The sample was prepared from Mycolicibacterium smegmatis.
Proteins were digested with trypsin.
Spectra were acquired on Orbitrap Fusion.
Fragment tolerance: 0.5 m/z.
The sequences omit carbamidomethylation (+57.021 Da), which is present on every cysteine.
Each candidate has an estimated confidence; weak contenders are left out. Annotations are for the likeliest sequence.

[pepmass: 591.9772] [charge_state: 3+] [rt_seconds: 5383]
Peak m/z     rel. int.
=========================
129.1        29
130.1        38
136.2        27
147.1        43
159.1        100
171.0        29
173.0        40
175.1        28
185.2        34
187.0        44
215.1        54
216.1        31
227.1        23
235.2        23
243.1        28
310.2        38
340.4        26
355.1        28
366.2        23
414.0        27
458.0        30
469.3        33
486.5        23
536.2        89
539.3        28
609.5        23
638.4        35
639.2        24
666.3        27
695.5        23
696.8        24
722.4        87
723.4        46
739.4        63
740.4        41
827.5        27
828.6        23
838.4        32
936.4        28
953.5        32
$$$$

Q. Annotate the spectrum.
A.
mz,ion
147.1,y1 +K
310.2,y2 +Y
539.3,y5 +ASA
638.4,y6 +V
739.4,y7 +T
838.4,y8 +V
953.5,y9 +D
366.2,b3 +HLD
536.2,b5 +LG
722.4,b6 +W
936.4,b8 +VD
129.1,y1-H2O
609.5,b11-H2O++
136.2,imm. Y
159.1,imm. W
723.4,b6 isotope

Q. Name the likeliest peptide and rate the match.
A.
* HLDLGWVDVTVASAYK, 0.99

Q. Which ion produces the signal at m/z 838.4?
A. That peak, m/z 838.4, is y8: the last 8 residues (VTVASAYK), charge 1+.

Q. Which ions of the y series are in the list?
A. y1, y2, y5, y6, y7, y8 and y9.

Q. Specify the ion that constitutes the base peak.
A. It is imm. W at m/z 159.1: the immonium ion of tryptophan.